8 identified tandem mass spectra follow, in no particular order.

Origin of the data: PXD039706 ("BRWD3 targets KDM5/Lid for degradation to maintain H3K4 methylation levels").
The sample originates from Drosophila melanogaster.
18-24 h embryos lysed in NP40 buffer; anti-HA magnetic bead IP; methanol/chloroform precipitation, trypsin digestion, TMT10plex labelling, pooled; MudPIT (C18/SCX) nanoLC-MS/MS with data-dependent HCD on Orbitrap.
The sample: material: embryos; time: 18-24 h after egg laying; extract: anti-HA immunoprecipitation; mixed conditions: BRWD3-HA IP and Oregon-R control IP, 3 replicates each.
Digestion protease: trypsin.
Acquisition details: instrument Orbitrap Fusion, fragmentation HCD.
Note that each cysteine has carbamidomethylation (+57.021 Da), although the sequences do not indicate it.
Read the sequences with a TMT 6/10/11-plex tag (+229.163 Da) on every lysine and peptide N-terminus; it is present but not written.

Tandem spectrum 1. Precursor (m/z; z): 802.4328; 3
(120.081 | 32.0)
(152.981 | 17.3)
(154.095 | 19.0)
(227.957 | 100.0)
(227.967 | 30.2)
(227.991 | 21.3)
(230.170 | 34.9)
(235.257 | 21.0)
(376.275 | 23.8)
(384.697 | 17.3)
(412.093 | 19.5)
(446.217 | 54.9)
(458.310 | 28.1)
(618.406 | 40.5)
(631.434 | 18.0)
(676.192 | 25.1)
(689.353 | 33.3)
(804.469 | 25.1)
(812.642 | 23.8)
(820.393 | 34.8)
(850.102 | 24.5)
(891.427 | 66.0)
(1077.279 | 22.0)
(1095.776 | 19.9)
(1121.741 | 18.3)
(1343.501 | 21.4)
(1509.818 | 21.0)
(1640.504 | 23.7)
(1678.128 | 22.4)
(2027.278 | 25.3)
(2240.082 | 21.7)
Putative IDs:
  QMAEMAVDAVLNVADIEK, 90%
Fragment matches:
* 376.28 = y1
* 618.41 = y3
* 804.47 = y5
* 689.35 = b4
* 820.39 = b5
* 891.43 = b6
* 230.17 = intact tag

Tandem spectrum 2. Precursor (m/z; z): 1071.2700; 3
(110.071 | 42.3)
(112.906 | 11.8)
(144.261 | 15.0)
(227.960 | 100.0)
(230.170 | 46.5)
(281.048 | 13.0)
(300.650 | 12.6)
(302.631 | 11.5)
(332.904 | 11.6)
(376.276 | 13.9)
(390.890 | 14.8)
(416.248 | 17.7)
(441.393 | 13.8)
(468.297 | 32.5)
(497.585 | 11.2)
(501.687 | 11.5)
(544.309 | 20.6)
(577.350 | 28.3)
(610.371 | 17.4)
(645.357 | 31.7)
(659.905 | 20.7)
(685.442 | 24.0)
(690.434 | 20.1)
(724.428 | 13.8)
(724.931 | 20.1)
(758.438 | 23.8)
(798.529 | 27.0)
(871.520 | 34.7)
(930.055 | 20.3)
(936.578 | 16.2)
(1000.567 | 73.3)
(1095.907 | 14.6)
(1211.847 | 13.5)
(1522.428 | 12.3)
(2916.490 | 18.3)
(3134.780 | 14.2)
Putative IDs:
  TIAAVLHLGNVEFQTIEDELVISNK, 90%
Fragment matches:
* 376.28 = y1
* 577.35 = y3
* 690.43 = y4
* 685.44 = b5
* 798.53 = b6
* 468.30 = b7²⁺
* 610.37 = b10²⁺
* 659.91 = b11²⁺
* 724.43 = b12²⁺
* 110.07 = Imm-H
* 230.17 = intact tag
* 724.93 = b12²⁺ M+1

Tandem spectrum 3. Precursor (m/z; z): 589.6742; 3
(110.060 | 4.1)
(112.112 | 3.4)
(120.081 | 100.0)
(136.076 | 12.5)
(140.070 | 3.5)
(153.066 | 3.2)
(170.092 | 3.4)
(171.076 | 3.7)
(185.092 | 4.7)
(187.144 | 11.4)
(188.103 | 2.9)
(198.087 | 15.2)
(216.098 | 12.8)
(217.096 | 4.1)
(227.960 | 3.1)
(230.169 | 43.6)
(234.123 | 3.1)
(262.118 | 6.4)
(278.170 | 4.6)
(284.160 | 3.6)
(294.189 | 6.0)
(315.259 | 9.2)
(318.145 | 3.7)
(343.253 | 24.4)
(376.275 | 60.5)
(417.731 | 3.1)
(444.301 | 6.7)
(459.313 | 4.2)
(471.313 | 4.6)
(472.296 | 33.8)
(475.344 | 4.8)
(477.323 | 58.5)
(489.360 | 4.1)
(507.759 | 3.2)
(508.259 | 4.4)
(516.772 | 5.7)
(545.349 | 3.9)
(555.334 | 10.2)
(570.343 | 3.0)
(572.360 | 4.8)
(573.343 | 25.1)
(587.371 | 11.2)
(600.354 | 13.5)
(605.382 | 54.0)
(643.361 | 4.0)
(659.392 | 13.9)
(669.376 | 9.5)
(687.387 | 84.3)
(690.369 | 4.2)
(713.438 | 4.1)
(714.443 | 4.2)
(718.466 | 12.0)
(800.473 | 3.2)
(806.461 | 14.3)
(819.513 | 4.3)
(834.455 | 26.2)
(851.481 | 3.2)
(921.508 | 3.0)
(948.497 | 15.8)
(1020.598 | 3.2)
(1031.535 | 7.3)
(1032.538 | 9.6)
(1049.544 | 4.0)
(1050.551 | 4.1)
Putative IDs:
  LETNFNTLQTK, 99%
Fragment matches:
* 376.28 = y1
* 477.32 = y2
* 605.38 = y3
* 718.47 = y4
* 819.51 = y5
* 343.25 = b1
* 472.30 = b2
* 573.34 = b3
* 687.39 = b4
* 834.46 = b5
* 948.50 = b6
* 1049.54 = b7
* 459.31 = y2-H2O
* 587.37 = y3-H2O
* 294.19 = y3-H2O²⁺
* 555.33 = b3-H2O
* 669.38 = b4-H2O
* 1031.54 = b7-H2O
* 315.26 = a1
* 444.30 = a2
* 545.35 = a3
* 659.39 = a4
* 806.46 = a5
* 188.10 = int(TN-CO)
* 198.09 = int(TN-H2O)
* 216.10 = int(TN)
* 234.12 = int(NF-CO)
* 262.12 = int(NF)
* 120.08 = Imm-F
* 230.17 = intact tag
* 1050.55 = b7 M+1

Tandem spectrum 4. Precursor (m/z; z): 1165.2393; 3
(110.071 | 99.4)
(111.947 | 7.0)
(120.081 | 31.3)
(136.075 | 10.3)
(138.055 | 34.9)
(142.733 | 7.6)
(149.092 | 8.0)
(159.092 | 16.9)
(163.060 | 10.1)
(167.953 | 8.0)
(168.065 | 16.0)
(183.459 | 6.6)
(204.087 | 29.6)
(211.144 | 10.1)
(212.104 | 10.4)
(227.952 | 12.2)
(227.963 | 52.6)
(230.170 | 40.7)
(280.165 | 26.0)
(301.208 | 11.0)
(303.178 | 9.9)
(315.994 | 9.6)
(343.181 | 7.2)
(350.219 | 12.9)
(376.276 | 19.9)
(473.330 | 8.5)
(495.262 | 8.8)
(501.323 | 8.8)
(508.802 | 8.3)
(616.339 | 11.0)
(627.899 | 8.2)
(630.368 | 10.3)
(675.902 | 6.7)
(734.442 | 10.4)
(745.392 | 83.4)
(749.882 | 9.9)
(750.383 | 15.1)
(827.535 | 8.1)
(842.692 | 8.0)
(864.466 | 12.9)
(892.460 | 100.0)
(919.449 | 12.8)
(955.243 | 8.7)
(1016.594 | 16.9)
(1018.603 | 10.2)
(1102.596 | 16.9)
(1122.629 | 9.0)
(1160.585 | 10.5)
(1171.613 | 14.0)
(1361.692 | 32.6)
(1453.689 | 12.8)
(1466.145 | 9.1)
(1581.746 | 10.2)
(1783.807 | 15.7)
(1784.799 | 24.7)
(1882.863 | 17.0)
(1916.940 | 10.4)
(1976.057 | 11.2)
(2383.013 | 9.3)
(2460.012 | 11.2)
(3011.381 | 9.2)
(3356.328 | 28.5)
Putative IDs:
  ATVEDFPLCVHLVSDEYEQLSSEALEAGR, 90%
  ATVEDFPLCVHLVSDEYEQLSESALEAGR, 5%
The order of two neighbouring residues is in doubt.
Fragment matches for the leading candidate:
* 303.18 = y3
* 616.34 = y6
* 919.45 = y9
* 1160.59 = y11
* 1581.75 = y14
* 1783.81 = y16
* 1882.86 = y17
* 301.21 = b1
* 501.32 = b3
* 630.37 = b4
* 745.39 = b5
* 892.46 = b6
* 1102.60 = b8
* 1361.69 = b10
* 749.88 = b11²⁺
* 473.33 = a3
* 864.47 = a6
* 211.14 = int(PL)
* 350.22 = int(VHL)
* 110.07 = Imm-H
* 120.08 = Imm-F
* 136.08 = Imm-Y
* 230.17 = intact tag
* 750.38 = b11²⁺ M+1
* 1784.80 = y16 M+1

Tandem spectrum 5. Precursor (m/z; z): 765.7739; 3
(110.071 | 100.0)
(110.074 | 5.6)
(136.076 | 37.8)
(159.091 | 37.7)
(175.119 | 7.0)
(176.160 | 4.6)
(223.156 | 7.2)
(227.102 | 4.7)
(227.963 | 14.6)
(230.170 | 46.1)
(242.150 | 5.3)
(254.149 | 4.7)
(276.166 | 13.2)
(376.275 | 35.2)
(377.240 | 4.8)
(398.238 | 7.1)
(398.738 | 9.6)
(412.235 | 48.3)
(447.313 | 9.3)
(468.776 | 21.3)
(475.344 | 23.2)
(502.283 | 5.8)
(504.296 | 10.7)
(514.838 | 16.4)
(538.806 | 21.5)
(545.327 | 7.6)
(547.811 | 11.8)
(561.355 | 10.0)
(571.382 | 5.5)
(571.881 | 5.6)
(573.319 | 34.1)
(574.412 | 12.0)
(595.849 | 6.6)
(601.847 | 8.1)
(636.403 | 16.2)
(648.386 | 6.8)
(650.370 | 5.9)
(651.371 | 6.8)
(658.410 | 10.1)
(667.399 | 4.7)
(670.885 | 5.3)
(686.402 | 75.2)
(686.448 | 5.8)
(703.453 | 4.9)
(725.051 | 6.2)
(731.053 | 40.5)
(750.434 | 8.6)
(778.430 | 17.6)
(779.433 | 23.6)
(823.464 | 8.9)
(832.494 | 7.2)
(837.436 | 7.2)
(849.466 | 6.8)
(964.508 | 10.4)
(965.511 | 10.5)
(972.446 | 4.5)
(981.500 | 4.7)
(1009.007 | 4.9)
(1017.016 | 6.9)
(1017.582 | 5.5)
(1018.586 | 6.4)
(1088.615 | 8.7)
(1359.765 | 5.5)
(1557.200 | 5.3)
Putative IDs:
  GNTALHIASLAGQEEVVK, 99%
Fragment matches:
* 376.28 = y1
* 475.34 = y2
* 574.41 = y3
* 703.45 = y4
* 832.49 = y5
* 1017.58 = y7
* 1088.62 = y8
* 1359.77 = y11
* 502.28 = b3
* 573.32 = b4
* 686.40 = b5
* 823.46 = b6
* 412.24 = b6²⁺
* 468.78 = b7²⁺
* 504.30 = b8²⁺
* 547.81 = b9²⁺
* 538.81 = b9-H2O²⁺
* 545.33 = a4
* 658.41 = a5
* 242.15 = int(LAG)
* 110.07 = Imm-H
* 230.17 = intact tag
* 1018.59 = y7 M+1

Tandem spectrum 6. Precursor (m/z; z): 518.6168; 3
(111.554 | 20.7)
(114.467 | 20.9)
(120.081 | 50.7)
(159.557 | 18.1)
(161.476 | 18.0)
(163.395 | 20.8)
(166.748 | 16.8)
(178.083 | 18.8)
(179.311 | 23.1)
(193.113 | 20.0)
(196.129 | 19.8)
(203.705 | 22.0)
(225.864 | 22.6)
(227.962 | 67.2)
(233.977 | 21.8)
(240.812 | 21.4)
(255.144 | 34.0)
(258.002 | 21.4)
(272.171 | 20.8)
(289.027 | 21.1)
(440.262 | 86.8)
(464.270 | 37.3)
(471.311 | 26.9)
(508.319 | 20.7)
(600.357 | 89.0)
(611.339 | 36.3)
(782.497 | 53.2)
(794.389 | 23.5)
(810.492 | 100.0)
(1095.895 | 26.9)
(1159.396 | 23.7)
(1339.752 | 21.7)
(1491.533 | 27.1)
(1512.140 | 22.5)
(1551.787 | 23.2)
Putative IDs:
  FSFLQFDPAPR, 90%
Fragment matches:
* 272.17 = y2
* 440.26 = y4
* 464.27 = b2
* 611.34 = b3
* 255.14 = y2-NH3
* 120.08 = Imm-F

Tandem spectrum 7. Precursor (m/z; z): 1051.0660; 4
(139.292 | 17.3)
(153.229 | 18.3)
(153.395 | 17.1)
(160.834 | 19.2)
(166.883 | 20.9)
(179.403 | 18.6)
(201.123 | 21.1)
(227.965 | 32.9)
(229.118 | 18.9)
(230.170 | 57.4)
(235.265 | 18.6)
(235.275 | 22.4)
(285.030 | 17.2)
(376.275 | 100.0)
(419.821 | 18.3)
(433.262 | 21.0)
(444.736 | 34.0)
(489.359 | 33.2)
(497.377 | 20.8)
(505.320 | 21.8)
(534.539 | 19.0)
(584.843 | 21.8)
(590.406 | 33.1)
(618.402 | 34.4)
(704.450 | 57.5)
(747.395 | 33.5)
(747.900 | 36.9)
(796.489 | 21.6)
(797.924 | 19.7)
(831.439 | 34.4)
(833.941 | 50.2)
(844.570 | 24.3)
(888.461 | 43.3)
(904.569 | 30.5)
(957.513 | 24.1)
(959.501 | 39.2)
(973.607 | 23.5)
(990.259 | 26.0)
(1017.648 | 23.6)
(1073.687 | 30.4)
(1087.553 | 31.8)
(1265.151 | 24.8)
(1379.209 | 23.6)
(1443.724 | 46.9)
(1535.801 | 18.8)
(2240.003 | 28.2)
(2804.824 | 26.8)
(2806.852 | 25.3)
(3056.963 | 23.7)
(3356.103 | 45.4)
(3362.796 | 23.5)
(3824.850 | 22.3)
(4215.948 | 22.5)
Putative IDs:
  AIGSGSEGAQQNLQDLFRPDLTLDEAIDISLNTLK, 90%
Fragment matches:
* 376.28 = y1
* 489.36 = y2
* 590.41 = y3
* 704.45 = y4
* 904.57 = y6
* 1017.65 = y7
* 831.44 = b7
* 888.46 = b8
* 959.50 = b9
* 1087.55 = b10
* 230.17 = intact tag

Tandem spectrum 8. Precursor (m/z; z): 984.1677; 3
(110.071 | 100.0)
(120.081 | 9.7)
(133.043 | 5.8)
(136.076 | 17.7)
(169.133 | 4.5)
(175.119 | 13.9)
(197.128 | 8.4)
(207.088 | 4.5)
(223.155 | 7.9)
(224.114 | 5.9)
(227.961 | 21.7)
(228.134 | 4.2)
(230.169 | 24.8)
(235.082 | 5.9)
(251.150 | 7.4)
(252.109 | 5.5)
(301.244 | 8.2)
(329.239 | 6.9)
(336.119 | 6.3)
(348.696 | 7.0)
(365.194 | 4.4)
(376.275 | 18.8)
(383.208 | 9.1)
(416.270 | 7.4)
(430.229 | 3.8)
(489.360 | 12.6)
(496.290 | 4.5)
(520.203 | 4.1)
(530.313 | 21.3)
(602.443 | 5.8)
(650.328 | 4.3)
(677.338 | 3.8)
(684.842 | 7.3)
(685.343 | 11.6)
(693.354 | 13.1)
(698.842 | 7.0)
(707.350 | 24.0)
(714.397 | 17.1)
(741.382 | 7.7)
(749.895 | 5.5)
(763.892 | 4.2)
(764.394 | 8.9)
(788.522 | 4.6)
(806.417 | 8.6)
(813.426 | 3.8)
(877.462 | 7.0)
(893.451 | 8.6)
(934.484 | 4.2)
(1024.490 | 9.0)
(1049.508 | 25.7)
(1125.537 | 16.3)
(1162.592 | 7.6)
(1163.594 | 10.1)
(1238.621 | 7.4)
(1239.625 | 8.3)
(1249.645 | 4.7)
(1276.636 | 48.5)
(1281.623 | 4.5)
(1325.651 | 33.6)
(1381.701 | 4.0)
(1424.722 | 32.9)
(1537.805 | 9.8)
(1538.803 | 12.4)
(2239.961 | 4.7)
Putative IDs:
  VSNPSYGDLNHLVSLTMSGVTTCLR, 99%
Fragment matches:
* 175.12 = y1
* 650.33 = y5
* 806.42 = y7
* 893.45 = y8
* 1024.49 = y9
* 1125.54 = y10
* 1238.62 = y11
* 1325.65 = y12
* 1424.72 = y13
* 1537.81 = y14
* 329.24 = b1
* 416.27 = b2
* 530.31 = b3
* 714.40 = b5
* 877.46 = b6
* 934.48 = b7
* 1049.51 = b8
* 1162.59 = b9
* 1276.64 = b10
* 707.35 = b11²⁺
* 763.89 = b12²⁺
* 813.43 = b13²⁺
* 698.84 = b11-NH3²⁺
* 301.24 = a1
* 223.16 = int(HL-CO)
* 224.11 = int(NH-CO)
* 228.13 = int(LN)
* 251.15 = int(HL)
* 252.11 = int(NH)
* 336.12 = int(YGD)
* 365.19 = int(LNH)
* 520.20 = int(PSYGD)
* 110.07 = Imm-H
* 133.04 = Imm-C(cam)
* 136.08 = Imm-Y
* 230.17 = intact tag
* 1163.59 = b9 M+1
* 1239.63 = y11 M+1
* 1538.80 = y14 M+1